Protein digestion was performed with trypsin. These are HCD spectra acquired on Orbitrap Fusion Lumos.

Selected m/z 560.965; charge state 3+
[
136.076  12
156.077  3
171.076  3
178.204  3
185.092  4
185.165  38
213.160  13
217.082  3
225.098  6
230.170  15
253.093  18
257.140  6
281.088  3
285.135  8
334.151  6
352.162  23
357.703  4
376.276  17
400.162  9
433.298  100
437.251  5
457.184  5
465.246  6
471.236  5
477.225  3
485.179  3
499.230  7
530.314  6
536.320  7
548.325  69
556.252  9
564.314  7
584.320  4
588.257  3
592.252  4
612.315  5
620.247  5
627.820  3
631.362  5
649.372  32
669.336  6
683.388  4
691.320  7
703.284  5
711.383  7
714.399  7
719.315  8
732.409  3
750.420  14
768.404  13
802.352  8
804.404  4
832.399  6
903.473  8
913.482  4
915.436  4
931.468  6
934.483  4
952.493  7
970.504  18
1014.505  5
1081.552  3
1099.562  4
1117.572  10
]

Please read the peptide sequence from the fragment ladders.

The precursor sits at m/z 560.965 with charge 3+, so the neutral mass is 1679.873 Da.

We read the y series from the C-terminus, starting from water plus a proton (19.018):
y1 376.276: +357.258 = K(+229.16)
y2 433.298: +57.022 = G
y3 548.325: +115.027 = D
y4 649.372: +101.047 = T
y5 750.420: +101.048 = T
y6 913.482: +163.062 = Y
y7 970.504: +57.022 = G
y8 1117.572: +147.068 = F
From the final y ion to the whole peptide (MH+): 563.31 = a gap, left open

b ions read from the N-terminal end; the starting point is a proton (1.007):
b2 213.160: +212.153 = a gap, perhaps L/I + V
b 564.314: +351.154 = a gap, left open
b 711.383: +147.069 = F
b 768.404: +57.021 = G
b 931.468: +163.064 = Y

Together the steps give [gap 212.153][gap 351.154]FGYTTDGK[TMT6plex], with each open stretch written as its mass.

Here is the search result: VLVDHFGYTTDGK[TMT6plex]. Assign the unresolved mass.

212.153 = VL (calculated 212.152)
351.154 = VDH (calculated 351.154)
The peptide's calculated mass is 1679.872 Da.

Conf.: almost certain, 99%
Explained peaks:
- 376.28: y1
- 433.30: y2
- 548.33: y3
- 649.37: y4
- 750.42: y5
- 913.48: y6
- 970.50: y7
- 1117.57: y8
- 627.82: y9(2+)
- 213.16: b2
- 564.31: b5
- 711.38: b6
- 768.40: b7
- 931.47: b8
- 530.31: y3-H2O
- 631.36: y4-H2O
- 732.41: y5-H2O
- 952.49: y7-H2O
- 1099.56: y8-H2O
- 1014.51: b9-H2O
- 185.17: a2
- 536.32: a5
- 683.39: a6
- 903.47: a8
- 217.08: internal TD
- 225.10: internal DH-CO
- 253.09: internal DH
- 257.14: internal HF-CO
- 285.14: internal HF
- 352.16: internal VDH
- 400.16: internal DHF
- 457.18: internal DHFG
- 465.25: internal LVDH
- 499.23: internal VDHF
- 136.08: Y immonium
- 230.17: tag ion